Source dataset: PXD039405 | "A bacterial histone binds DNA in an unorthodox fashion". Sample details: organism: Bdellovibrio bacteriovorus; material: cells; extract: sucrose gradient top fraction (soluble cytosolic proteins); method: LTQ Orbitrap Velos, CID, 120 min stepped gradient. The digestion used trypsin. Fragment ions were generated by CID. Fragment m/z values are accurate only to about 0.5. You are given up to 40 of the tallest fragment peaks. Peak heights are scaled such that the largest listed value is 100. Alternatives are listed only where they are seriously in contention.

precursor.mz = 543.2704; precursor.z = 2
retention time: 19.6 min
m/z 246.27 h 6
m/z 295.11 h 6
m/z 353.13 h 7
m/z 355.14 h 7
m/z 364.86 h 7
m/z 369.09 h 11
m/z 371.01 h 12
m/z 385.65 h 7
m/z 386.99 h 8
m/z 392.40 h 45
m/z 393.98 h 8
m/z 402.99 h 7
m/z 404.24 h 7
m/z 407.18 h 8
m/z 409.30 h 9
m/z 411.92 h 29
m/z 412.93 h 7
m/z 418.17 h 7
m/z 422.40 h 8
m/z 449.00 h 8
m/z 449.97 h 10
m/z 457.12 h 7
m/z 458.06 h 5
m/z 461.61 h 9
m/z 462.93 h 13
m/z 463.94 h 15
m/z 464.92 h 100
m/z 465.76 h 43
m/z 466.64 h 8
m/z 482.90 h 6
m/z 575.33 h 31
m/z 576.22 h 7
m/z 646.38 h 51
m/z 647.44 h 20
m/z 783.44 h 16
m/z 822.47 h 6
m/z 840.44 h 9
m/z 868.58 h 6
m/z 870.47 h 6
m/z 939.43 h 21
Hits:
#1 GASSHAGNSAVK | 99%
Chemical formula: C43H72N16O17; Precursor mass error: +0.1 ppm; Share of listed intensity explained: 37%; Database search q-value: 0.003; Protein: Molybdopterin oxidoreductase (B9G79_10835, A0A1Z3N9A3); Location: 338-349; Order not shown by the fragments: G1-S3, G7-N8, S9-A10
What each peak is: 246.27 y2, 392.40 y8(2+), 404.24 y4, 575.33 y6, 576.22 y6+i, 646.38 y7, 647.44 y7+i, 783.44 y8, 822.47 b10-H2O, 840.44 b10, 870.47 y9, 939.43 b11